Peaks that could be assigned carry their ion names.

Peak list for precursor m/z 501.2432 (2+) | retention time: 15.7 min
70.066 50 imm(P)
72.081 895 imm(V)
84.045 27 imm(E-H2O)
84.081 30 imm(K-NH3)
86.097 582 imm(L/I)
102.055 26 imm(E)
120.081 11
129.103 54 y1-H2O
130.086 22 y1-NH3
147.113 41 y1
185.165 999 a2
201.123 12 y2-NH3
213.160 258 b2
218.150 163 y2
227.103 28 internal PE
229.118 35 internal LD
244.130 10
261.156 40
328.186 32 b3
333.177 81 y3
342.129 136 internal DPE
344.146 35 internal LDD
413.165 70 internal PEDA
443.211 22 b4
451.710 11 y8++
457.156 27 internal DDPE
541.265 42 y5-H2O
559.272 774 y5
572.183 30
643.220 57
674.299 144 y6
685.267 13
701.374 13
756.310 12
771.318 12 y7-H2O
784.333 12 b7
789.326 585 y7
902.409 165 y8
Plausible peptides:
- VLDDPEDAK: very strong, 99%
Cleavages seen: 7 of 8
Taxon: Nezara viridula
Measured neutral mass: 1000.472 Da
Stretches of unproven order: P5-E6

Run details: The material is from Nezara viridula. Enzymatic digestion was performed using trypsin. Instrument: Q Exactive Plus.